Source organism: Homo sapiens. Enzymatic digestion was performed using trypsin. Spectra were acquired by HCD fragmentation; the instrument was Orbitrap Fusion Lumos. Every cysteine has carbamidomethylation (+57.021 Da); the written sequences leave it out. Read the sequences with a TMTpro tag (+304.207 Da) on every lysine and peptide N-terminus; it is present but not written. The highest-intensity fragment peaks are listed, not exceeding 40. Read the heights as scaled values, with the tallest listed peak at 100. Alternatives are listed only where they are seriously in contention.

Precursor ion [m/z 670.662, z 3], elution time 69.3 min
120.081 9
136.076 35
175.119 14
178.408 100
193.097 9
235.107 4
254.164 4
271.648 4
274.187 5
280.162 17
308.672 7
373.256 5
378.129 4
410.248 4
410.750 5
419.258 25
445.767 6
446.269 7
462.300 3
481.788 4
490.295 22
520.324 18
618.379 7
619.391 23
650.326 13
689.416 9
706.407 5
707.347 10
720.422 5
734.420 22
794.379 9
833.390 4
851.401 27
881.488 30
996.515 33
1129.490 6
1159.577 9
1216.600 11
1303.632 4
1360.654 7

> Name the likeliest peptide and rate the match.
1. NACGSGYDFDVFVVR | 99%

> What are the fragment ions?
imm. F at 120.081, imm. Y at 136.076, y1 at 175.119, y2 at 274.187, y3 at 373.256, int. DFD at 378.129, b1 at 419.258, a2 at 462.300, b2 at 490.295, y4 at 520.324, y5 at 619.391, b3 at 650.326, b4 at 707.347, y6 at 734.420, b5 at 794.379, b6-18 at 833.390, b6 at 851.401, y7 at 881.488, y8 at 996.515, b8 at 1129.490, y9 at 1159.577, y10 at 1216.600, y11 at 1303.632, y12 at 1360.654

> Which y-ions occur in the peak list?
y1, y2, y3, y4, y5, y6, y7, y8, y9, y10, y11 and y12.